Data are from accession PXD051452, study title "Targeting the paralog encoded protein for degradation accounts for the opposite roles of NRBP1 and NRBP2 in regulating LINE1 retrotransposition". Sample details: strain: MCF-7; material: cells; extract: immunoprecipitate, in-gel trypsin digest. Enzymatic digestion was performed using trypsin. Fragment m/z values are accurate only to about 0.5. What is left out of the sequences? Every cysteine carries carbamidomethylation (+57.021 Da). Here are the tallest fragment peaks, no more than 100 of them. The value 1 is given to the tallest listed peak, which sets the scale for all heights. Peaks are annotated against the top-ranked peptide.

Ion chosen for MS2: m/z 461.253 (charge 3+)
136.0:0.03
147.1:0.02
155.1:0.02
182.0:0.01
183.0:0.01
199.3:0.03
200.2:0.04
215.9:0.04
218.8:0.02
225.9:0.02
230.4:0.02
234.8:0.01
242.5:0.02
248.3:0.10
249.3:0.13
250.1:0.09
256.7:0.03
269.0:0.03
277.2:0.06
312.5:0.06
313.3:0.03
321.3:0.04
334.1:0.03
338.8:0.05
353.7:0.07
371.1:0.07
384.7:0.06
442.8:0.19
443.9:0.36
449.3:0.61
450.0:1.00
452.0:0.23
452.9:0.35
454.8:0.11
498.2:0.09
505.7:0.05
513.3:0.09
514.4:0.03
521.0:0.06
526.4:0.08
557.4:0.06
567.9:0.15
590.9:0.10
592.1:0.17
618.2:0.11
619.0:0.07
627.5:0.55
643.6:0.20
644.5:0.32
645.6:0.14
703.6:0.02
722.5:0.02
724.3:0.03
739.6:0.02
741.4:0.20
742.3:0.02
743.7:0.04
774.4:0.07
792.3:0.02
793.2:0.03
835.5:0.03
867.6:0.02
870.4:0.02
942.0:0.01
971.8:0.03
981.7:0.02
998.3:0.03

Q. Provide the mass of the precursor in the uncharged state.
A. The expression (m/z − 1.00728) × 3 evaluates to 1380.737 Da.

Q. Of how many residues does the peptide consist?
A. It contains 12 residues.

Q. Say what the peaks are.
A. 248.3 y(2) +TK; 498.2 y(4) +IH; 741.4 y(6) +NE; 592.1 y(10)(2+); 200.2 b(2) +KA; 513.3 b(5) +LEA; 321.3 b(6)(2+) +Q; 442.8 b(8)(2+) +NE; 567.9 b(10)(2+) +IH; 526.4 y(9)-H2O(2+); 618.2 b(11)(2+) or y(11)-H2O(2+); 627.5 y(5) or y(11)(2+); 514.4 b(5) 13C; 742.3 y(6) 13C

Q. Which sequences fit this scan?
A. KALEAQNEIHTK
Conf.: near certain
Close rivals: n/a

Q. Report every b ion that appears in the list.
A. b2, b5, b6, b8 and b10.

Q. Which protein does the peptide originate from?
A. Unconventional myosin-Vc (MYO5C, Q9NQX4), residues 1262 to 1273.